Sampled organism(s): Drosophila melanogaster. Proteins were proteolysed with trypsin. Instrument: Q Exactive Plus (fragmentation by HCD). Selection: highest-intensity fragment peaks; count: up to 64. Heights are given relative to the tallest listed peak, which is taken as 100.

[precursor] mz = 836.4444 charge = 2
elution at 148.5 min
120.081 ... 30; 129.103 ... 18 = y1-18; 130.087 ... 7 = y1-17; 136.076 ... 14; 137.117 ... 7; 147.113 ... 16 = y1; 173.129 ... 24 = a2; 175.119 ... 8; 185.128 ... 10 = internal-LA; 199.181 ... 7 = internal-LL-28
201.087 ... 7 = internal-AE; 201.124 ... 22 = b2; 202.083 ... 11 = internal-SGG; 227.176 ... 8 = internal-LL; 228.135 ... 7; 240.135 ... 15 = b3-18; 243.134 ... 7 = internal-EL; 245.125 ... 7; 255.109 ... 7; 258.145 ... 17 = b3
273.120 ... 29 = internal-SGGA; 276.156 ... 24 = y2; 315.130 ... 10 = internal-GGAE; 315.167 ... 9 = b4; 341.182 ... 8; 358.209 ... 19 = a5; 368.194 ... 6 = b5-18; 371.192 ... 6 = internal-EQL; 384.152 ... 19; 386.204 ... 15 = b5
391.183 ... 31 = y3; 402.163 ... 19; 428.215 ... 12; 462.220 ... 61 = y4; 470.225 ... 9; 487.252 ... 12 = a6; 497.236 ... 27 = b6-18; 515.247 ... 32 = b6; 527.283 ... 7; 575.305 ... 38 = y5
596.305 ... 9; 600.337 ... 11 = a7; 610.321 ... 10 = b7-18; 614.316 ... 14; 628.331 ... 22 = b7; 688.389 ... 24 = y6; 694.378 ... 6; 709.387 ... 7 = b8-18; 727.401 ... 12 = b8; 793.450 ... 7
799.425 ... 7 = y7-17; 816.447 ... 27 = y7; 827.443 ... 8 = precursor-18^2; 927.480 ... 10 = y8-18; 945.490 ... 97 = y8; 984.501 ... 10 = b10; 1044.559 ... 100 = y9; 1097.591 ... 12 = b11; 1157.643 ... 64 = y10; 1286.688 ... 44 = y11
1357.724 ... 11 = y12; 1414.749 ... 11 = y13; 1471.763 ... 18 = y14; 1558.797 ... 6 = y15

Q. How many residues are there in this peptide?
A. 16 amino acid residues.

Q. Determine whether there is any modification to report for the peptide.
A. Yes, it is modified: deamidation on N14.

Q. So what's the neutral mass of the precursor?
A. Evaluating 2 × (m/z − 1.00728) gives 1670.874 Da.

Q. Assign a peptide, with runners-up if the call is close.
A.
1. LSGGAELVEQLLAN(deam)EK (very high)

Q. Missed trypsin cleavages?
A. The peptide contains none.